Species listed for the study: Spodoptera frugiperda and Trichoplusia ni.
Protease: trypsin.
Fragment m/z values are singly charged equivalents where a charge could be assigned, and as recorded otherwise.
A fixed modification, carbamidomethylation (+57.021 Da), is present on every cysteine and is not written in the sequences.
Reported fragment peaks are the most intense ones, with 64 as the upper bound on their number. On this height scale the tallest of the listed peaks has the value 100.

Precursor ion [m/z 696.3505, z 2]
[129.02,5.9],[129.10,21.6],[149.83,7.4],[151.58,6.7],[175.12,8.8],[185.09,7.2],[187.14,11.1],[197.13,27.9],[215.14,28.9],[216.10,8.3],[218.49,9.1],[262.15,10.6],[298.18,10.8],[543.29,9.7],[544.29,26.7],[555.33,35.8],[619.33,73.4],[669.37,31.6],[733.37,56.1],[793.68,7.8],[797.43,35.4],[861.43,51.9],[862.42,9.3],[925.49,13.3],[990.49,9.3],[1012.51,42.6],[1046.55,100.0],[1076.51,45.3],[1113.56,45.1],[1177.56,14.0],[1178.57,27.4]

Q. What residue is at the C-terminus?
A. It is arginine (R).

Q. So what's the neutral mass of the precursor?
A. 1390.686 Da. Working: subtract the proton mass 1.00728 from the m/z, then multiply by 2.

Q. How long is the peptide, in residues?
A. A total of 12 residues.

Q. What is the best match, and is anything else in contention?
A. {"ITTSQQNPM[+15.9949]LSR": "99%"}

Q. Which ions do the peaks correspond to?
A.
y(1)	175.12
a(2)	187.14
b(2)-H2O	197.13
b(2)	215.14
int SQ	216.10
y(2)	262.15
b(3)-H2O	298.18
y(5)-CH4SO	555.33
y(5)	619.33
y(6)-CH4SO	669.37
y(6)	733.37
y(7)-CH4SO	797.43
y(7)	861.43
y(8)-CH4SO	925.49
y(9)	1076.51
y(10)	1177.56